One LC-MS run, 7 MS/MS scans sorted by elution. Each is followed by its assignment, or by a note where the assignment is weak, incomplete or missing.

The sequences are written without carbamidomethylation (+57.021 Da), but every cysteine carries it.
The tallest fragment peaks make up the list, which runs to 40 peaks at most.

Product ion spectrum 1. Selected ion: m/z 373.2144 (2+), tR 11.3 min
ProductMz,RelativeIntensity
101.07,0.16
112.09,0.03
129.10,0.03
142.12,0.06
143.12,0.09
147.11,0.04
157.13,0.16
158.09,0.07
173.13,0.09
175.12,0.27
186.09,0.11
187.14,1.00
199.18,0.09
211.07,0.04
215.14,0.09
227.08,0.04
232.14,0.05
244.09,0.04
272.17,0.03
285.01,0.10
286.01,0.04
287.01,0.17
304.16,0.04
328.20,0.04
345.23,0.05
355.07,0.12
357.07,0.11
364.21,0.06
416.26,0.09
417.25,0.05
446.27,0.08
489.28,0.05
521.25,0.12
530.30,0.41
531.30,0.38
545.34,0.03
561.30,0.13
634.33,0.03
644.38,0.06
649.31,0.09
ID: TGELLGR, possible or SAELIGR, unlikely
The evidence is split between these peptides.
Measured neutral mass: 744.414 Da
Interpreted peaks (first sequence): imm R-NH3 at 112.09 | y1-NH3 at 158.09 | y1 at 175.12 | y2 at 232.14 | y3-NH3 at 328.20 | y3 at 345.23 | precursor-H2O²⁺ at 364.21 | y6 at 644.38

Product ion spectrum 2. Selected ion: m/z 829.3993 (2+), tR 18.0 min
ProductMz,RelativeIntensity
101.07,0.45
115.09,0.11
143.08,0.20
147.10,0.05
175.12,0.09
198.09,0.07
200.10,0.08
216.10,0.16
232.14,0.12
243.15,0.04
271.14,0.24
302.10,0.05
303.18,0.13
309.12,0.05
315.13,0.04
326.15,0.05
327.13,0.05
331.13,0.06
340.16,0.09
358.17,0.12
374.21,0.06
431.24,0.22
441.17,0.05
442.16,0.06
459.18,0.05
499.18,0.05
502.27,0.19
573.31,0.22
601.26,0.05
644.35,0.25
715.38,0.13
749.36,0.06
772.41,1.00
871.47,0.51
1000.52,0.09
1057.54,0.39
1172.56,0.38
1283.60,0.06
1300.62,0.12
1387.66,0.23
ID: AAQSQDGEVGAAAAGAAGR, confident
Intensity explained: 94%
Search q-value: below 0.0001
Measured neutral mass: 1656.784 Da
Interpreted peaks: imm Q at 101.07 | a2 at 115.09 | b2 at 143.08 | y1 at 175.12 | internal QS-H2O at 198.09 | internal AQ at 200.10 | internal QS at 216.10 | y2 at 232.14 | a3 at 243.15 | b3 at 271.14 | internal DGE at 302.10 | y3 at 303.18 | internal SQD at 331.13 | b4-H2O at 340.16 | b4 at 358.17 | y4 at 374.21 | y5 at 431.24 | internal QSQD at 459.18 | y6 at 502.27 | y7 at 573.31 | b6 at 601.26 | y8 at 644.35 | y9 at 715.38 | y17-H2O²⁺ at 749.36 | y10 at 772.41 | y11 at 871.47 | y12 at 1000.52 | y13 at 1057.54 | y14 at 1172.56 | y15-NH3 at 1283.60 | y15 at 1300.62 | y16 at 1387.66

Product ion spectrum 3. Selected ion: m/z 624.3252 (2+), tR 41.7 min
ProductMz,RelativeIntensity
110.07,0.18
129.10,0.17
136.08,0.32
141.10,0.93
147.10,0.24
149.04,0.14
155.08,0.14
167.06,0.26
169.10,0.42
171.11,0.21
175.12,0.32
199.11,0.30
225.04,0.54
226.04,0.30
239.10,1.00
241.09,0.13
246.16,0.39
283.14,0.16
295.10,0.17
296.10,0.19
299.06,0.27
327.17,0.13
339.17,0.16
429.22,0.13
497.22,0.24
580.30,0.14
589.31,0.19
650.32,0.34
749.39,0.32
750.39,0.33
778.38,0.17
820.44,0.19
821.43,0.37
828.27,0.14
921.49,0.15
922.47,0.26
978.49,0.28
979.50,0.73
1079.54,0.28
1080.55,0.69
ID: APTGTAVFQEAR, confident
Intensity explained: 32%
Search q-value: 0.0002
Measured neutral mass: 1246.636 Da
Interpreted peaks: a2 at 141.10 | b2 at 169.10 | y1 at 175.12 | y2 at 246.16 | b4 at 327.17 | b7-H2O at 580.30 | y5 at 650.32 | y6 at 749.39 | y7 at 820.44 | y8 at 921.49 | y9 at 978.49 | y10 at 1079.54

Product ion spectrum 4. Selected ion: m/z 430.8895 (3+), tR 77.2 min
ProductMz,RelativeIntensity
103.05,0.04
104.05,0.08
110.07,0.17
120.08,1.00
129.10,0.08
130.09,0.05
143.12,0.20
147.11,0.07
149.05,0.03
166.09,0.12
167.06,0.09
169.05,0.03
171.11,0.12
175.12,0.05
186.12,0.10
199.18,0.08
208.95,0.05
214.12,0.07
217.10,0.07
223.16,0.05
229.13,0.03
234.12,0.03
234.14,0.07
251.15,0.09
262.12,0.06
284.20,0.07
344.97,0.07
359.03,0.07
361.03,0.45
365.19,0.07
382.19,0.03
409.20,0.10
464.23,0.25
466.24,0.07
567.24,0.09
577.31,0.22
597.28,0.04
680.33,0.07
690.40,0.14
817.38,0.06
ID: FNVIHISDMSK, confident
Intensity explained: 50%
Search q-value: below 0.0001
Measured neutral mass: 1289.647 Da
Interpreted peaks: imm M at 104.05 | imm H at 110.07 | imm F at 120.08 | y1-H2O at 129.10 | y1-NH3 at 130.09 | y1 at 147.11 | internal NV-CO at 186.12 | internal NV at 214.12 | internal IH-CO at 223.16 | a2 at 234.12 | y2 at 234.14 | internal IH at 251.15 | b2 at 262.12 | y3 at 365.19 | y7²⁺ at 409.20 | y5 at 567.24 | y6 at 680.33 | y7 at 817.38

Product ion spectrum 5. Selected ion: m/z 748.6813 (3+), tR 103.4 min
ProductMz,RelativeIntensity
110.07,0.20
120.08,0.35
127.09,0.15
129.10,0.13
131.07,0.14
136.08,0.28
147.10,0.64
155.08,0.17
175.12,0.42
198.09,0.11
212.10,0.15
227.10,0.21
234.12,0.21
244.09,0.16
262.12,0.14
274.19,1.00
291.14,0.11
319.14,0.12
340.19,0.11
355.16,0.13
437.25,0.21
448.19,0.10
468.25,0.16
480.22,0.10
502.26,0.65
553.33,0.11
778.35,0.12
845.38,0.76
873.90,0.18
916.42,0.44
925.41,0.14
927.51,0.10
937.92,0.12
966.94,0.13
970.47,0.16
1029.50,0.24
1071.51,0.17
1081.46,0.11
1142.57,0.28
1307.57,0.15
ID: GTGPGGAGPWVSASHFCSAADVR, probable
Intensity explained: 41%
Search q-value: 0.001
Measured neutral mass: 2243.022 Da
Interpreted peaks: imm H at 110.07 | imm F at 120.08 | y1 at 175.12 | b3-H2O at 198.09 | internal GPG at 212.10 | y2 at 274.19 | b7-H2O at 480.22 | y7 at 778.35 | y15²⁺ at 845.38 | y16²⁺ at 873.90 | y8 at 925.41 | y18²⁺ at 937.92 | y12 at 1307.57
Likely interfering peptide: AGPELLAPMDPETR, charge 2, m/z 748.88; its peaks: b4 at 355.16 | b5 at 468.25 | y4 at 502.26 | y8 at 916.42 | y9 at 1029.50

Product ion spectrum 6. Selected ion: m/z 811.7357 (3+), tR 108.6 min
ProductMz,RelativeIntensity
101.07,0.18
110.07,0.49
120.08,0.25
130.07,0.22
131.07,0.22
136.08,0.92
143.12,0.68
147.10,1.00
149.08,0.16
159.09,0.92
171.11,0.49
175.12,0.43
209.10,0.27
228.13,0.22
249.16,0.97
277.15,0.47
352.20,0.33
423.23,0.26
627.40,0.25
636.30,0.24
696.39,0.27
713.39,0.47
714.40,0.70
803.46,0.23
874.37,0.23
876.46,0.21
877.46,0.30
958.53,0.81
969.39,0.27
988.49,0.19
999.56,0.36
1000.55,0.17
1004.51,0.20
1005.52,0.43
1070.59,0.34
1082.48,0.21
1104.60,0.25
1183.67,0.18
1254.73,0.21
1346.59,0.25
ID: GLGSPSGAHGNNPGGTNPFSPLLER, possible
Measured neutral mass: 2432.185 Da
Interpreted peaks: imm H at 110.07 | imm F at 120.08 | a2 at 143.12 | b2 at 171.11 | y1 at 175.12 | b3 at 228.13 | y6-H2O at 696.39 | y8 at 958.53

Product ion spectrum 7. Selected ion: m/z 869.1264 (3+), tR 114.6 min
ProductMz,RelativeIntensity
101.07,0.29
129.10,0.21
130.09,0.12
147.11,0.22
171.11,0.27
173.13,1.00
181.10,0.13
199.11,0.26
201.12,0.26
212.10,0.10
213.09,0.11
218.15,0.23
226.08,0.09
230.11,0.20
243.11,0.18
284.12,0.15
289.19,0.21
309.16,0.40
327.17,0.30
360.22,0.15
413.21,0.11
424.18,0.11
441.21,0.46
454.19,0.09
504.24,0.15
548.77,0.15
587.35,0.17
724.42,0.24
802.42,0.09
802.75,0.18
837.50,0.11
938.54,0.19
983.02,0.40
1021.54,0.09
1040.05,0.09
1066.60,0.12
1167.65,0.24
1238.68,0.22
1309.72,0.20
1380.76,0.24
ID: TVPTQNPDASTIAAATQTLHNLAAAK, confident
Intensity explained: 88%
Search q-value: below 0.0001
Measured neutral mass: 2604.357 Da
Interpreted peaks: imm Q at 101.07 | y1-H2O at 129.10 | y1-NH3 at 130.09 | y1 at 147.11 | internal PT-CO at 171.11 | a2 at 173.13 | internal PT-H2O at 181.10 | internal PT at 199.11 | b2 at 201.12 | internal NP at 212.10 | internal PD at 213.09 | y2 at 218.15 | internal TQ at 230.11 | internal QN at 243.11 | internal PDA at 284.12 | y3 at 289.19 | internal PTQ-H2O at 309.16 | internal PTQ at 327.17 | y4 at 360.22 | internal PTQN at 441.21 | y6 at 587.35 | y24³⁺ at 802.42 | y24³⁺ M+1 at 802.75 | y8 at 837.50 | y9 at 938.54 | y20²⁺ at 983.02 | y21²⁺ at 1040.05 | y10 at 1066.60 | y11 at 1167.65 | y12 at 1238.68 | y13 at 1309.72 | y14 at 1380.76

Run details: The sample under study is from Chlamydomonas reinhardtii. The study asks how different transition zone proteins control the protein composition of cilia in Chlamydomonas reinhardtii. Cilia were isolated from wild type and three transition zone mutants (tctn1, cep290, nphp4) and profiled by label-free proteomics. Recorded for this sample: strain: 21gr (CC-1690, mt+); genotype: wild type; material: cilia. The peptides come from proteins digested with trypsin. How were the spectra acquired? On Q Exactive HF, using HCD.